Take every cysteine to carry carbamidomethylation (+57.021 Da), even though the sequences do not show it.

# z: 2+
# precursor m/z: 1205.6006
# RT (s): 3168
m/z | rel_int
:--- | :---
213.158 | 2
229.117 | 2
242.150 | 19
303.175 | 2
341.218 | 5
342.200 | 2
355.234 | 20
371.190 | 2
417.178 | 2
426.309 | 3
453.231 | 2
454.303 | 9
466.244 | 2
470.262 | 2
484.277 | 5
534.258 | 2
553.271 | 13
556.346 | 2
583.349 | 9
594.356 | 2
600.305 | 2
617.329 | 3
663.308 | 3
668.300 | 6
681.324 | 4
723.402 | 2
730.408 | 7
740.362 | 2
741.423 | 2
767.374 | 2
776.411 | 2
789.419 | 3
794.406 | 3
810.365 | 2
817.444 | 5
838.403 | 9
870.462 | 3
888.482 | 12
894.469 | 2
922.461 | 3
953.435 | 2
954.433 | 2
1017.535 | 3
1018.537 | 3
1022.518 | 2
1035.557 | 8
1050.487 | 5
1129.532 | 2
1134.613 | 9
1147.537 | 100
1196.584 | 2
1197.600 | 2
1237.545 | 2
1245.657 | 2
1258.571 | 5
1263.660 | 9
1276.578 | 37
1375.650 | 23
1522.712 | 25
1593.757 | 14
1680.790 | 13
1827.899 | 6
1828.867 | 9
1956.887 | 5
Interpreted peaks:
m/z 303.175: y2
m/z 466.244: y3
m/z 553.271: y4
m/z 668.300: y5
m/z 767.374: y6
m/z 838.403: y7
m/z 953.435: y8
m/z 1050.487: y9
m/z 1147.537: y10
m/z 1276.578: y11
m/z 1375.650: y12
m/z 1522.712: y13
m/z 1593.757: y14
m/z 1680.790: y15
m/z 1956.887: y17
m/z 242.150: b2
m/z 355.234: b3
m/z 454.303: b4
m/z 583.349: b5
m/z 730.408: b6
m/z 817.444: b7
m/z 888.482: b8
m/z 1035.557: b9
m/z 1134.613: b10
m/z 1263.660: b11
m/z 1129.532: y10-H2O
m/z 1258.571: y11-H2O
m/z 870.462: b8-H2O
m/z 1017.535: b9-H2O
m/z 1018.537: b9-NH3
m/z 1245.657: b11-H2O
m/z 426.309: a4
m/z 1196.584: prec-H2O²⁺
m/z 213.158: int(LV)
m/z 229.117: int(VE)
m/z 341.218: int(QLV)
m/z 342.200: int(LVE)
m/z 470.262: int(QLVE)
m/z 954.433: y8 iso1
Hits:
  LQLVEFSAFVEPPDAVDSYQR (0.99)
Modifications: none
Calculated mass: 2409.1852 Da
Error: +0.6 ppm
Matched intensity: 85%

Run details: The sample: run type: standard. Fragmentation | HCD. No biological sample was used; the peptides were synthesised.